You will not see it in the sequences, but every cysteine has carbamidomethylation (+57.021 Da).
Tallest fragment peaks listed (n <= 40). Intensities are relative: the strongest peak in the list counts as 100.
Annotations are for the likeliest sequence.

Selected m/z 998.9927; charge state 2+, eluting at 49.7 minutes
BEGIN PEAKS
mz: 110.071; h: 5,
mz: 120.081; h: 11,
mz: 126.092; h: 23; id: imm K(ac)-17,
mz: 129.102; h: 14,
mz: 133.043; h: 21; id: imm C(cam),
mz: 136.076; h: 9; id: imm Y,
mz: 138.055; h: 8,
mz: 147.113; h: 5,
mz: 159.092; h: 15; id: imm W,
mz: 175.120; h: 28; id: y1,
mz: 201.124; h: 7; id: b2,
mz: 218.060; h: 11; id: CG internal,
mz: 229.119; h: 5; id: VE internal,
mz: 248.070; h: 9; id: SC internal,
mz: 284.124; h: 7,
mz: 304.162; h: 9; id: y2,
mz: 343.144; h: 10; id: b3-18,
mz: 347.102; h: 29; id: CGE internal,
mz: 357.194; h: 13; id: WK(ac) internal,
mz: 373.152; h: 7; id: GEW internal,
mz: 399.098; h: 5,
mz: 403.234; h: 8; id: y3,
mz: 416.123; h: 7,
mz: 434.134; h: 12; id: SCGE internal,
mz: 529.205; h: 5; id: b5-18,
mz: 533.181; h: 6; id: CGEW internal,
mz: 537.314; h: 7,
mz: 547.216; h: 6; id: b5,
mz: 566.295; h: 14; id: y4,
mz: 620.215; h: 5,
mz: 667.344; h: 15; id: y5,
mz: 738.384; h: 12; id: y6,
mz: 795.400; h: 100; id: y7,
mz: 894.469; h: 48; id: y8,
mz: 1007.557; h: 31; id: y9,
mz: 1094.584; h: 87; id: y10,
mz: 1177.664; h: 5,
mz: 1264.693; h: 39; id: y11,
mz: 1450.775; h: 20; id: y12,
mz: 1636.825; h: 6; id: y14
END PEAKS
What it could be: {"LSCGEWK(ac)SLVGATYVER": "firm"}
Modifications: acetylation on K7
Precursor error: -0.8 ppm
Intensity explained: 88%
Protein match: Threonine synthase-like 1 (THNSL1, Q8IYQ7)
Precursor neutral mass: 1995.971 Da
Order not shown by the fragments: L1-S2, G4-E5

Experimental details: Sample source (organism): Homo sapiens. Digestion enzyme: trypsin. For these spectra the fragmentation method was HCD.